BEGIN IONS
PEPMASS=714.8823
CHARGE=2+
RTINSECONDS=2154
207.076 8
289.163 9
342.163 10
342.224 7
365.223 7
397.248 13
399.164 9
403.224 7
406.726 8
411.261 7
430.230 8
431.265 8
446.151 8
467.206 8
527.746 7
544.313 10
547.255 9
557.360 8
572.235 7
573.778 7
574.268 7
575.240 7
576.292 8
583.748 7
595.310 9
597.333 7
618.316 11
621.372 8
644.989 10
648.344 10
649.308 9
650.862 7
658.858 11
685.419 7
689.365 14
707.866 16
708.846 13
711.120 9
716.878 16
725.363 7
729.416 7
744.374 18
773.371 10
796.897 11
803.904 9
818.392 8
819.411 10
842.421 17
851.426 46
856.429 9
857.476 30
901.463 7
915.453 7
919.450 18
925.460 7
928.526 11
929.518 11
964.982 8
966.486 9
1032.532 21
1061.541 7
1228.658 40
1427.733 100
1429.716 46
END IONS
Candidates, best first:
1) LSPVLTEASQLDR: probable, 90%
Mods: none
Elemental formula: C61H105N17O22
Mass error: -8.4 ppm
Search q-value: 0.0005
Source protein: Uncharacterized protein (CCNA_02836, A0A0H3CA41)
Protein positions: 44-56
Order not shown by the fragments: L1-S2, P3-V4, S9-Q10, L11-R13
Annotated peaks: {"403.224": "y3", "618.316": "y5", "689.365": "y6", "818.392": "y7", "919.450": "y8", "1032.532": "y9", "1228.658": "y11", "397.248": "b4"}

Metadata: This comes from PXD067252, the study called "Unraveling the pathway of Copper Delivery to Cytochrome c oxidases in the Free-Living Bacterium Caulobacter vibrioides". The sample originates from Caulobacter vibrioides NA1000. Sample conditions: strain: NA1000; material: whole cells. Digest: trypsin. Instrument of acquisition: timsTOF Pro.